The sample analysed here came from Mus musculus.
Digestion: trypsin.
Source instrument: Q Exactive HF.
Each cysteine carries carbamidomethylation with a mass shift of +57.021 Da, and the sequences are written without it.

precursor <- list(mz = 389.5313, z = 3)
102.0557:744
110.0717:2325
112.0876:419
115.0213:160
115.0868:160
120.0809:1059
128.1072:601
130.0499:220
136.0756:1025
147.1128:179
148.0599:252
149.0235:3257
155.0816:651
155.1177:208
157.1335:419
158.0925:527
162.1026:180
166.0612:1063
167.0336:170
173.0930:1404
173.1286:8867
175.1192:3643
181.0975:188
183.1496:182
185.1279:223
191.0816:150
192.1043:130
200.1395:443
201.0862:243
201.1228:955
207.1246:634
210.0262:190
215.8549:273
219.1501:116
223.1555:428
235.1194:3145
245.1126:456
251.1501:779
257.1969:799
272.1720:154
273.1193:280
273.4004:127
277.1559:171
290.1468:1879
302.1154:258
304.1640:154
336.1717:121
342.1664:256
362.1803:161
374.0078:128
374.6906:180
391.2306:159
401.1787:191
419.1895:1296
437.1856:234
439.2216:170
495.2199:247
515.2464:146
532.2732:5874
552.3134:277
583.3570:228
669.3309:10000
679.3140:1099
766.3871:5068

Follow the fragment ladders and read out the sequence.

The precursor at m/z 389.5313, charge 3+, has a neutral mass of 1165.572 Da.

We read the y series from the C-terminus, starting from water plus a proton (19.018):
y1 175.1192: +156.1014 = R
y2 290.1468: +115.0276 = D
y3 419.1895: +129.0427 = E
y4 532.2732: +113.0837 = L/I
y5 669.3309: +137.0577 = H
y6 766.3871: +97.0562 = P
The gap from the last y ion to the whole peptide (MH+) is 400.19, which corresponds to a stretch of undetermined residues

Combined: [400.19 Da]PHLEDR. These steps give only the mass of each gap. L = Leu or Ile.

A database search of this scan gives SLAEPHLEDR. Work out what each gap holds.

400.19 = SLAE (calculated 400.196)
Whole peptide: calculated 1165.573 Da, measured 1165.572.

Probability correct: 99%
Identified fragments: imm. E 102.0557; imm. H 110.0717; imm. R-NH3 112.0876; internal LA-CO 157.1335; y1-NH3 158.0925; internal AE-CO 173.0930; a2 173.1286; y1 175.1192; internal LA 185.1279; internal AE 201.0862; b2 201.1228; internal PH-CO 207.1246; internal HL-CO 223.1555; internal PH 235.1194; internal HL 251.1501; y2-NH3 273.1193; y2 290.1468; y6-H2O++ 374.6906; y3-H2O 401.1787; y3 419.1895; b8++ 439.2216; internal HLED 495.2199; y4-NH3 515.2464; y4 532.2732; y5 669.3309; y6 766.3871